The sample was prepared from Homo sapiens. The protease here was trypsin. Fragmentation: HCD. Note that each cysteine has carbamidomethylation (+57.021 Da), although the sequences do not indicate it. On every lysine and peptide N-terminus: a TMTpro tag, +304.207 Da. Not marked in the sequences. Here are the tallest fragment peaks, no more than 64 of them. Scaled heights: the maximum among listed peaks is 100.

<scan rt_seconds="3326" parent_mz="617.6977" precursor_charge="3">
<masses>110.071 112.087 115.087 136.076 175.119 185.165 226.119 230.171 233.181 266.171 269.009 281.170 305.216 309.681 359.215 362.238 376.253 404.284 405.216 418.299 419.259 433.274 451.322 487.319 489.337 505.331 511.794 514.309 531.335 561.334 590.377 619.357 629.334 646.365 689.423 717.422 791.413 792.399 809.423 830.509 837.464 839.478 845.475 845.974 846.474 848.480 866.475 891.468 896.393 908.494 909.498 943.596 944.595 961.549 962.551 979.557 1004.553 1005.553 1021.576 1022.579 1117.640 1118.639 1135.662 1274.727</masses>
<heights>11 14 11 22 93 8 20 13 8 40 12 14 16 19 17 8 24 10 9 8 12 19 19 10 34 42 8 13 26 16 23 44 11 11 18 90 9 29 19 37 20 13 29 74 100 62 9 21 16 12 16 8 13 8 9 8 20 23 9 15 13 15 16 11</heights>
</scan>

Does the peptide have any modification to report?
No, nothing to report.

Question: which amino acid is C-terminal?
Arginine, R.

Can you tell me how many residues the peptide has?
Length: 14 residues.

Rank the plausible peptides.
{"GAQGVILVYDVTRR": 0.99}

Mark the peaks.
* 175.119 = y1
* 531.335 = y4
* 266.171 = y4 2+
* 646.365 = y5
* 809.423 = y6
* 405.216 = y6 2+
* 908.494 = y7
* 1021.576 = y8
* 362.238 = b1
* 433.274 = b2
* 561.334 = b3
* 717.422 = b5
* 830.509 = b6
* 943.596 = b7
* 514.309 = y4-NH3
* 629.334 = y5-NH3
* 791.413 = y6-H2O
* 792.399 = y6-NH3
* 891.468 = y7-NH3
* 1004.553 = y8-NH3
* 1117.640 = y9-NH3
* 689.423 = a5
* 112.087 = immonium R-NH3
* 136.076 = immonium Y
* 305.216 = intact tag
* 1005.553 = y8-NH3 iso1
* 1118.639 = y9-NH3 iso1

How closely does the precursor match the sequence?
The m/z should be 617.6972 in theory, so the error is +0.8 ppm.

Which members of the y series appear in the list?
y1, y4, y5, y6, y7 and y8.

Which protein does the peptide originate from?
Ras-related protein Rab-18 (RAB18, Q9NP72), residues 80 to 93.

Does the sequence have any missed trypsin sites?
1; cleavage was missed after R13.